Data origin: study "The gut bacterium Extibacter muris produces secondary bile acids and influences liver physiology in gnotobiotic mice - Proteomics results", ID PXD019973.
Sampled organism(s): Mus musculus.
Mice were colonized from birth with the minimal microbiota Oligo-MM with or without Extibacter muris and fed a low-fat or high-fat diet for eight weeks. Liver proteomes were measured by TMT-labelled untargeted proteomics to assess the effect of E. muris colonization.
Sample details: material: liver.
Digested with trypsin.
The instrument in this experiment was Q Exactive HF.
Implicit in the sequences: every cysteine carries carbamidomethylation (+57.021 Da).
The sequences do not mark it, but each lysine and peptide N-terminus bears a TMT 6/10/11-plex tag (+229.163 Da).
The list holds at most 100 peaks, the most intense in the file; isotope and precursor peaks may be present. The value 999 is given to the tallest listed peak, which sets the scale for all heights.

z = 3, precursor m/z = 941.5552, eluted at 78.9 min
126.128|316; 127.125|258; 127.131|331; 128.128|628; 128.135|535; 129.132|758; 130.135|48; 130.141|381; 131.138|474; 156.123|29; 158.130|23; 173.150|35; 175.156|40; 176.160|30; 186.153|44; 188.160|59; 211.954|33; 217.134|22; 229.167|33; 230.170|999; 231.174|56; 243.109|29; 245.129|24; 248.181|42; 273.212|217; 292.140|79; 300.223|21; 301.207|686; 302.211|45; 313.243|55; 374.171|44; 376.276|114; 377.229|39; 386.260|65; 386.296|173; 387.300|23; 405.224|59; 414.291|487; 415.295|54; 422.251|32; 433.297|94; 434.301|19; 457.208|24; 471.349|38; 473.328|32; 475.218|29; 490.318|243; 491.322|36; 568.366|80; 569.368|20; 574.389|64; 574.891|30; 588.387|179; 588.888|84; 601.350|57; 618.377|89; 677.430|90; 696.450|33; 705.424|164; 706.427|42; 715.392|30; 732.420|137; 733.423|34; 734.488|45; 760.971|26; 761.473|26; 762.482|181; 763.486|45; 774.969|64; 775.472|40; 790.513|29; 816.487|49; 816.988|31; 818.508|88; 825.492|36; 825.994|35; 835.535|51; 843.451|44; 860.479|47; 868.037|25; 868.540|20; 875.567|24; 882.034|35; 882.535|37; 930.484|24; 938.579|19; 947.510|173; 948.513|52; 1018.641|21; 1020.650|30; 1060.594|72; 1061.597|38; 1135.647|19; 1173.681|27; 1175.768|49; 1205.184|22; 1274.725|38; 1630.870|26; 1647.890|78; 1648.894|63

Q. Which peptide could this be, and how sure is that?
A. ALPGHLKPFETLLSQNQGGK (confidence 0.99)

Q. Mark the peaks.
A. 376.276 y1 +K, 433.297 y2 +G, 490.318 y3 +G, 618.377 y4 +Q, 732.420 y5 +N, 860.479 y6 +Q, 947.510 y7 +S, 1060.594 y8 +L, 1173.681 y9 +L, 1274.725 y10 +T, 1647.890 y13 +PFE, 1205.184 y18²⁺, 301.207 b1 +A, 414.291 b2 +L, 568.366 b4 +PG, 705.424 b5 +H, 818.508 b6 +L, 1175.768 b7 +K, 588.387 b7²⁺, 774.969 b10²⁺ +PFE, 825.492 b11²⁺ +T, 882.034 b12²⁺ +L, 938.579 b13²⁺ +L, 601.350 y4-NH3, 715.392 y5-NH3, 843.451 y6-NH3, 930.484 y7-NH3, 1630.870 y13-NH3, 816.487 b11-H2O²⁺, 273.212 a1, 386.296 a2, 677.430 a5, 790.513 a6, 217.134 int. PF-CO, 243.109 int. QN, 245.129 int. PF, 292.140 int. PGH, 374.171 int. PFE, 405.224 int. LPGH, 471.349 int. LK, 475.218 int. PFET, 762.482 int. PGHLK, 230.170 tag ion, 126.128 reporter ion, 127.125 reporter ion, 127.131 reporter ion, 128.128 reporter ion, 128.135 reporter ion, 129.132 reporter ion, 130.135 reporter ion, 130.141 reporter ion, 131.138 reporter ion, 231.174 tag ion M+1, 302.211 b1 M+1, 387.300 a2 M+1, 415.295 b2 M+1, 434.301 y2 M+1, 491.322 y3 M+1, 569.368 b4 M+1, 588.888 b7²⁺ M+1, 706.427 b5 M+1, 733.423 y5 M+1, 763.486 int. PGHLK M+1, 775.472 b10²⁺ M+1, 816.988 b11-H2O²⁺ M+1, 825.994 b11²⁺ M+1, 882.535 b12²⁺ M+1, 948.513 y7 M+1, 1061.597 y8 M+1, 1648.894 y13 M+1

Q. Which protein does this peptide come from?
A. Glutathione S-transferase P 2 (Gstp2, P46425), residues 122 to 141 (other genes whose proteins hold it: 1).

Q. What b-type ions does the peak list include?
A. b1, b2, b4, b5, b6, b7, b10, b11, b12 and b13.

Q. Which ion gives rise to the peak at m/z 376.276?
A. At m/z 376.276: y1, corresponding to the last residue (K), charge 1+.